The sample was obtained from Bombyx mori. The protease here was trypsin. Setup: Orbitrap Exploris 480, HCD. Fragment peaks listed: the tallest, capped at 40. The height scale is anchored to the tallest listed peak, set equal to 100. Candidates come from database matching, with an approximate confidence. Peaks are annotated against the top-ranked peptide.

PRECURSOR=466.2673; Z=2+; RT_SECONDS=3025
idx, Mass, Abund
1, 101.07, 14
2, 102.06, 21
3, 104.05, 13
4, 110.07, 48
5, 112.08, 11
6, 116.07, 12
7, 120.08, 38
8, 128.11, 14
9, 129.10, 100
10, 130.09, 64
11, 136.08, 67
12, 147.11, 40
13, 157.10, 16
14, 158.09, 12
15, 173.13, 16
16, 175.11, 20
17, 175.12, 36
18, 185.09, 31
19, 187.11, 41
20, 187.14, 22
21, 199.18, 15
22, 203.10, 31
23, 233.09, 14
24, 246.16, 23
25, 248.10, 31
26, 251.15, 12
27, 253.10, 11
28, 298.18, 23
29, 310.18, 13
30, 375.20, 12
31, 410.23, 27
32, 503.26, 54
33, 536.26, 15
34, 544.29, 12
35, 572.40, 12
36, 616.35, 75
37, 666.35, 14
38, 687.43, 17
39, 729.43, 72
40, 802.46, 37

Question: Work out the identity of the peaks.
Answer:
101.07,immonium Q
102.06,immonium E
158.09,y1-NH3
175.11,a2
175.12,y1
185.09,b2-H2O
203.10,b2
246.16,y2
298.18,b3-H2O
375.20,y3
503.26,y4
616.35,y5
729.43,y6

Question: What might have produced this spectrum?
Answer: TTLLQEAR
How sure: 99%

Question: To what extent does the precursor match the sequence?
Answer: Using the theoretical m/z of 466.2640, one obtains an error of +7.1 ppm.

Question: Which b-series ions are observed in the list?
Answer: b2.

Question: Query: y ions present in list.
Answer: y1, y2, y3, y4, y5 and y6.